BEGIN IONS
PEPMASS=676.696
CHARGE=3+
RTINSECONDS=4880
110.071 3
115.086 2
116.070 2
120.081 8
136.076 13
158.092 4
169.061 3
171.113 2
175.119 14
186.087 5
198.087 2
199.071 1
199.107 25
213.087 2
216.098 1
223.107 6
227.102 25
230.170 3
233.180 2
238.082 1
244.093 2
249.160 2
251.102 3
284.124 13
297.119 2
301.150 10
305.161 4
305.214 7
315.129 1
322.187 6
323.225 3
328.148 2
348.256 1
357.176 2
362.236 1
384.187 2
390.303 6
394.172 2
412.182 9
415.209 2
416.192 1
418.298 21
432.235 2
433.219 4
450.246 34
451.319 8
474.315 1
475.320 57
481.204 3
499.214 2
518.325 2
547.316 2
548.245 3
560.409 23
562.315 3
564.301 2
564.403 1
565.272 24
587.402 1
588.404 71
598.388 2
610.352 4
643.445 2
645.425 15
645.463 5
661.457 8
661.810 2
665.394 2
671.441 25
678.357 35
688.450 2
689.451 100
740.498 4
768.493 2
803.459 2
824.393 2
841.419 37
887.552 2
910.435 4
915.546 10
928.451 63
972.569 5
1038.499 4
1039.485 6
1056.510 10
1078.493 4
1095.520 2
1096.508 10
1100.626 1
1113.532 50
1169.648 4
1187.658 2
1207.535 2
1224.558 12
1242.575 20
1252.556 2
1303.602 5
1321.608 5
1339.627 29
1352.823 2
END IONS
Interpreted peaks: y1 (175.119), y2 (322.187), y3 (450.246), y4 (565.272), y5 (678.357), y6 (841.419), y7 (928.451), y8 (1056.510), y9 (1113.532), y10 (1242.575), y11 (1339.627), b1 (418.298), b2 (475.320), b3 (588.404), b4 (689.451), b6 (915.546), b7 (972.569), b8 (1100.626), b9 (1187.658), y1-17 (158.092), y2-17 (305.161), y3-18 (432.235), y3-17 (433.219), y4-17 (548.245), y6-17 (824.393), y7-18 (910.435), y8-18 (1038.499), y8-17 (1039.485), y9-18 (1095.520), y9-17 (1096.508), y10-18 (1224.558), y11-18 (1321.608), y11-17^2+ (661.810), b4-18 (671.441), b5-18 (768.493), b9-18 (1169.648), a1 (390.303), a3 (560.409), a4 (661.457), a6 (887.552), internal GI (171.113), internal GQ (186.087), internal QS-18 (198.087), internal TP (199.107), internal QS (216.098), internal SY-28 (223.107), internal PE (227.102), internal DQ (244.093), internal SY (251.102), internal PEG (284.124), internal EGQ-18 (297.119), internal EGQ (315.129), internal TPE (328.148), internal LDQ (357.176), internal PEGQ (412.182), internal PEGQS (499.214), F immonium (120.081), Y immonium (136.076), cleaved tag (305.214)
Peptide: [TMTpro]-LGITPEGQSYLDQFR
Certainty: almost certain
PTMs: a TMTpro tag on the N-terminus; Bonds covered: 14 of 14; Protein match: WASH complex subunit 4 (Washc4, A0ABK0LHS6); Location: 899-913; Protein's organism: Rattus norvegicus; Neutral mass: 2027.066 Da

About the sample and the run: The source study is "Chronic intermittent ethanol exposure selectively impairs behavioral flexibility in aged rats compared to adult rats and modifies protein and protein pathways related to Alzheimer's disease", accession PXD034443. Species: Rattus norvegicus. The protein sample was treated with trypsin for digestion. MS instrument: Q Exactive HF.